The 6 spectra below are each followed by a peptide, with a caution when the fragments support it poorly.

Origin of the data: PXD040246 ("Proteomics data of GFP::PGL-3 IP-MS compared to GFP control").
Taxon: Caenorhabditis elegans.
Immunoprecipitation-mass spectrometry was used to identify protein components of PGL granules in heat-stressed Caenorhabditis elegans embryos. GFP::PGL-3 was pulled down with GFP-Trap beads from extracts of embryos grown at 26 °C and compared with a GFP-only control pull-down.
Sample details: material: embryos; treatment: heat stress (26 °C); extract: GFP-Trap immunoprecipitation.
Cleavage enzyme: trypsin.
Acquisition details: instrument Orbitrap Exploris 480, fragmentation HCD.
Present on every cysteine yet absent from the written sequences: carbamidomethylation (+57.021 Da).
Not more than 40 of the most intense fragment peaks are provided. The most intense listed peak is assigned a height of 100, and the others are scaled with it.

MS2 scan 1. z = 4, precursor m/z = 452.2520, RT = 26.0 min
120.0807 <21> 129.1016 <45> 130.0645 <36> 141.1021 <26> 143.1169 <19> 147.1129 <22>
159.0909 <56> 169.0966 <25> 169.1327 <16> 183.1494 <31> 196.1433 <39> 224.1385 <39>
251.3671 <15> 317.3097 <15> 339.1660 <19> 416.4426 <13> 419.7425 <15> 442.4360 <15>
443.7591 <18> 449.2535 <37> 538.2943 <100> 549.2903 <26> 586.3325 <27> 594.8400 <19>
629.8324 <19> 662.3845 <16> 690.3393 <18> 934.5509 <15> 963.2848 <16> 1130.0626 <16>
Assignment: none found

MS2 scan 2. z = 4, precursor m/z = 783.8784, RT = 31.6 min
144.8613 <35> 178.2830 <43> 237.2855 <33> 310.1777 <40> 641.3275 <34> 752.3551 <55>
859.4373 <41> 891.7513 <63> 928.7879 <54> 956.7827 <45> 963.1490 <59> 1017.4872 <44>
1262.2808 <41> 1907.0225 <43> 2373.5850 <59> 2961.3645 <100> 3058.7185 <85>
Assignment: none found

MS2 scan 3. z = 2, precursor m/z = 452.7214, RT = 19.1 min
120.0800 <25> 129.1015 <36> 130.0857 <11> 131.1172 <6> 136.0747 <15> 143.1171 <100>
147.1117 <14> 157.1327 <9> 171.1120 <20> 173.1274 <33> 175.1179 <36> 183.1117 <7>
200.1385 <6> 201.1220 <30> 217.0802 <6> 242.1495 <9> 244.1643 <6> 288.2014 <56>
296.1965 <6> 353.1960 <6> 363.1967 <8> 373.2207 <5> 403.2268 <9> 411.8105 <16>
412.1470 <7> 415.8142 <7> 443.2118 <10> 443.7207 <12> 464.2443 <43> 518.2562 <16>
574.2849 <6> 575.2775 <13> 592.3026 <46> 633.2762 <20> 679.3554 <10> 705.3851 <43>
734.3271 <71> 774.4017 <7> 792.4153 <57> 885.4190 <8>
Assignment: GITDDDIR
Estimated probability: 95%
Other candidates: none in contention
From protein: Phosphatidylinositol-3,5-bisphosphate 3-phosphatase MTMR3 (mtm-3, Q22712) | Protein positions: 292-299 | Protein's organism: Caenorhabditis elegans
Fragment matches:
mz,ion
175.1179,y(1) +R
288.2014,y(2) +I
403.2268,y(3) +D
518.2562,y(4) +D
633.2762,y(5) +D
734.3271,y(6) +T
171.1120,b(2) +GI
143.1171,a(2)
244.1643,a(3)
217.0802,int TD

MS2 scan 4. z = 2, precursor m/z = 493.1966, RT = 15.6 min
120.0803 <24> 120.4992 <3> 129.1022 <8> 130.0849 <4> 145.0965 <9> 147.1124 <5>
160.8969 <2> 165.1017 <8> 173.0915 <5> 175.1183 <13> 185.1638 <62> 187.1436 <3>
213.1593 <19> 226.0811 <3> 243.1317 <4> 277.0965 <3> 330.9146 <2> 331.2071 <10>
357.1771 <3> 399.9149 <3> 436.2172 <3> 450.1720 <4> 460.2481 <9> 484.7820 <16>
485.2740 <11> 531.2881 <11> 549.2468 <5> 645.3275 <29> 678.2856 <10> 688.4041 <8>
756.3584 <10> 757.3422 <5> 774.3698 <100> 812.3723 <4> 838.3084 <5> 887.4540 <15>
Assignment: FCEVCDR
Estimated probability: 90%
Other candidates: none in contention
From protein: CTCHY-type domain-containing protein (CELE_F33A8.4, O62214) | Protein positions: 403-409 | Protein's organism: Caenorhabditis elegans
Fragment matches:
mz,ion
175.1183,y(1) +R
450.1720,y(3) +CD
549.2468,y(4) +V
678.2856,y(5) +E
838.3084,y(6) +C
120.0803,imm F

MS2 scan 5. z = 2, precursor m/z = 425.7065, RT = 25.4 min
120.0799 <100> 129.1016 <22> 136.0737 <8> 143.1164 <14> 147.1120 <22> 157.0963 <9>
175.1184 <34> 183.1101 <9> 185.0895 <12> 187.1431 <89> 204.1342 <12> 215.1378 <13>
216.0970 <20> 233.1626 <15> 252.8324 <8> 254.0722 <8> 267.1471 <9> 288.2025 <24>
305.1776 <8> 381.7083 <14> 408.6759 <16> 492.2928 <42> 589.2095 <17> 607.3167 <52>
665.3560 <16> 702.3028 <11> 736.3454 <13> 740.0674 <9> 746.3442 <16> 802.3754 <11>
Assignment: no confident match

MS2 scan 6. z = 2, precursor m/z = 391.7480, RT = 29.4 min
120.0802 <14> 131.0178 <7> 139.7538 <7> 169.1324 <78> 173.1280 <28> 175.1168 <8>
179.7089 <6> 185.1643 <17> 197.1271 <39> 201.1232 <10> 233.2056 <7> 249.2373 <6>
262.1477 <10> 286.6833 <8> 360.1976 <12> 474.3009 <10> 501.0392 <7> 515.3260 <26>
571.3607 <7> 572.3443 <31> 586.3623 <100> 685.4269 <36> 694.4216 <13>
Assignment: VPANLLR
Estimated probability: 25%
Other candidates: PVVGVVGR, probability 5%; something else, probability 70%
More than one sequence is compatible with the scan.
Fragment matches for the leading candidate:
mz,ion
175.1168,y(1) +R
515.3260,y(4) +NLL
586.3623,y(5) +A
197.1271,b(2) +VP
169.1324,a(2)